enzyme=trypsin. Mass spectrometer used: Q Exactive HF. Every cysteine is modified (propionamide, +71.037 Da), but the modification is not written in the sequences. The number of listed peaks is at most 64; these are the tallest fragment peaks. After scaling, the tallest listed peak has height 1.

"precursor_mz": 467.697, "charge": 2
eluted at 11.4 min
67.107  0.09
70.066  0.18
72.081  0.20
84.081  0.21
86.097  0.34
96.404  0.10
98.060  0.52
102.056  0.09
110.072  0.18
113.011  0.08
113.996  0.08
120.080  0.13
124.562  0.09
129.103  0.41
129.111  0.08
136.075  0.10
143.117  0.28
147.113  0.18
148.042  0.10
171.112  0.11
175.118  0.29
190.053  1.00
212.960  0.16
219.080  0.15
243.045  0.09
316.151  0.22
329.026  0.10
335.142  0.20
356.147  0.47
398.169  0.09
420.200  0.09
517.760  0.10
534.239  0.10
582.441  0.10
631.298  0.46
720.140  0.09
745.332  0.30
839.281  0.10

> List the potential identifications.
{"[Acetyl]-M[Oxidation]NPNCAR": "near certain"}

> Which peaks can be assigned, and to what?
immonium P 70.066, immonium R 129.111, y1 175.118, b1 190.053, y5(2+) 316.151, y3 420.200, y4 534.239, y5 631.298, y6 745.332

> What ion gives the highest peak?
The annotation at m/z 190.053 is b1, which stands for the first residue (M), charge 1+.

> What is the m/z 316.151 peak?
m/z: 316.151 | Ion: y5(2+) | Description: the last 5 residues (PNCAR), charge 2+

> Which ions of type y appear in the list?
y1, y3, y4, y5 and y6.

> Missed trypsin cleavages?
There are none.